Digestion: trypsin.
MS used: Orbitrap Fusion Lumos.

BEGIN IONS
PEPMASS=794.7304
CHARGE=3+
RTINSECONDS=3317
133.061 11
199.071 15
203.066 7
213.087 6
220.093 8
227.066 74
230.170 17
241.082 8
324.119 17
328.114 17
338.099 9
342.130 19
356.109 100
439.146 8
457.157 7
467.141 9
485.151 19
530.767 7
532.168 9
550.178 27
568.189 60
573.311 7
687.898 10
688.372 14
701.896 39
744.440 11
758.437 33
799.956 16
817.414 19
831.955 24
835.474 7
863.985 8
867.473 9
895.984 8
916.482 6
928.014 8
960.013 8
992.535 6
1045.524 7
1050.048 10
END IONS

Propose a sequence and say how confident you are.
1) (tmt)-LTEDEVEK(tmt)LM(ox)AGQEDSN 99%

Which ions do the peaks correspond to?
133.061 y1 | 203.066 y2-NH3 | 220.093 y2 | 230.170 tag ion | 688.372 b4 | 701.896 b8^2+ | 758.437 b9^2+ | 817.414 b5 | 831.955 b10^2+ | 867.473 b11^2+ | 895.984 b12^2+ | 916.482 b6 | 960.013 b13^2+ | 1045.524 b7

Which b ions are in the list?
b4, b5, b6, b7, b8, b9, b10, b11, b12 and b13.

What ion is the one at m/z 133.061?
The peak at m/z 133.061 belongs to y1, i.e. the last residue (N), charge 1+.

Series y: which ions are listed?
y1 and y2.

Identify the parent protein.
Myosin light chain 3 (Myl3, P09542), residues 173 to 189.